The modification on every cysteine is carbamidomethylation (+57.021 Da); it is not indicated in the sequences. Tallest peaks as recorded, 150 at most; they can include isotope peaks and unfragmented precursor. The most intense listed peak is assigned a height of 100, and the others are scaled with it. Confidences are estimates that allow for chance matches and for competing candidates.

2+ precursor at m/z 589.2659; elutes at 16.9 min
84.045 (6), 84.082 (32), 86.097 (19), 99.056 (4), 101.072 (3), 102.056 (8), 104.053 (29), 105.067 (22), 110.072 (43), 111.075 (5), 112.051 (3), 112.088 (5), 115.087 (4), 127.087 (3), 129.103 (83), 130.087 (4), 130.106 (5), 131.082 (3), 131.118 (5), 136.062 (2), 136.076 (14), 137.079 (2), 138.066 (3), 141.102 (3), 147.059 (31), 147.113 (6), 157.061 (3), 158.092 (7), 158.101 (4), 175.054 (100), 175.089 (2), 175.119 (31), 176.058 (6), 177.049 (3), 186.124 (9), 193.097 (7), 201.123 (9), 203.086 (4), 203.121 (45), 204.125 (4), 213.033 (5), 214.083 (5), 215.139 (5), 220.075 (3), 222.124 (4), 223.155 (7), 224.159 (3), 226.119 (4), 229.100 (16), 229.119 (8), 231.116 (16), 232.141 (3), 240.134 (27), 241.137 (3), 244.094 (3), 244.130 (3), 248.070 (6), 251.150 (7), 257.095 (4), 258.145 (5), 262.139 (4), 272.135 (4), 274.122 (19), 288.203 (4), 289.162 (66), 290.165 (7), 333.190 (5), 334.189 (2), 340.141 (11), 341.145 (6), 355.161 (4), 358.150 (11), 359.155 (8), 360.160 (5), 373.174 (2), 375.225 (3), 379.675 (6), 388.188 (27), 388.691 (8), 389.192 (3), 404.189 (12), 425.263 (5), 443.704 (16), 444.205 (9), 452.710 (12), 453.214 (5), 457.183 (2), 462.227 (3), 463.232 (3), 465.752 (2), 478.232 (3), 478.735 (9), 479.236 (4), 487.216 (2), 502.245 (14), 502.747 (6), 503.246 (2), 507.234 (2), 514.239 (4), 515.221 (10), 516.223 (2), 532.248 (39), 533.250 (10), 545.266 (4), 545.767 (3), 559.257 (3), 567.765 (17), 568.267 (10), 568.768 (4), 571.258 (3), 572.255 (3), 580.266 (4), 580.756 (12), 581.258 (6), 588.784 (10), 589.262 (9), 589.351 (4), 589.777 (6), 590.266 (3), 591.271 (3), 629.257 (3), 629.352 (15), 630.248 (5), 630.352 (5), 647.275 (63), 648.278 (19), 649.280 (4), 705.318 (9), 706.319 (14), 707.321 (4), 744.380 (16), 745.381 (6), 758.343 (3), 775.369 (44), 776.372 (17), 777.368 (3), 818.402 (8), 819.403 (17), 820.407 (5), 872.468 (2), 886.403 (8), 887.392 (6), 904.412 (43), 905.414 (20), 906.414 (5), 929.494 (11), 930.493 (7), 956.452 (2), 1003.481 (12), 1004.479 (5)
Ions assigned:
ion	m/z
y1 +R	175.119
y2 +G	232.141
y3 +G	289.162
y4 +D	404.189
y5 +Q	532.248
y6 +D	647.275
y7 +K	775.369
y7^2+	388.188
y8 +E	904.412
y8^2+	452.710
y9 +V	1003.481
y9^2+	502.245
b1 +[Carbamyl]-M	175.054
b2 +V	274.122
y1-NH3	158.092
y3-NH3	272.135
y5-NH3	515.221
y6-NH3	630.248
y7-NH3	758.343
y7-NH3^2+	379.675
y8-H2O	886.403
y8-NH3	887.392
y8-H2O^2+	443.704
b4-NH3	514.239
b5-NH3	629.257
a1	147.059
p-H2O^2+	580.266
p-NH3^2+	580.756
VE-CO internal	201.123
VE internal	229.119
EK-H2O internal	240.134
DQ internal	244.094
KD internal	244.130
EK internal	258.145
EKD-H2O internal	355.161
EKD internal	373.174
KDQD internal	487.216
immonium E-H2O	84.045
immonium K-NH3	84.082
immonium Q	101.072
immonium E	102.056
immonium M	104.053
immonium R-NH3	112.088
b1 13C	176.058
EK-H2O internal 13C	241.137
y3 13C	290.165
y7^2+ 13C	388.691
y7^2+ 13C2	389.192
y8-H2O^2+ 13C	444.205
y8^2+ 13C	453.214
y9^2+ 13C	502.747
y9^2+ 13C2	503.246
y5-NH3 13C	516.223
y5 13C	533.250
p-NH3^2+ 13C	581.258
y6 13C	648.278
y6 13C2	649.280
y7 13C	776.372
y8 13C	905.414
y8 13C2	906.414
y9 13C	1004.479
Likeliest peptide: [Carbamyl]-MVEKDQDGGR, almost certain, 99%
Modifications: carbamylation on the N-terminus
Theoretical neutral mass: 1176.5193 Da
Precursor error: -1.8 ppm
Matched intensity: 56%
Cleavages seen: 9 of 9
Protein: Small ribosomal subunit protein eS19 (RPS19, P39019)
Measured neutral mass: 1176.517 Da
Order taken from the database: none

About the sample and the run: In terms of species, the sample is from Homo sapiens. Conditions of this sample: material: lung tissue; clinical group: lung squamous cell carcinoma tumor; method: label-free LC-MS/MS, Q Exactive, basic reversed-phase fractionation; fraction: bRPLC fraction 05. Digest: trypsin. Fragmentation by HCD.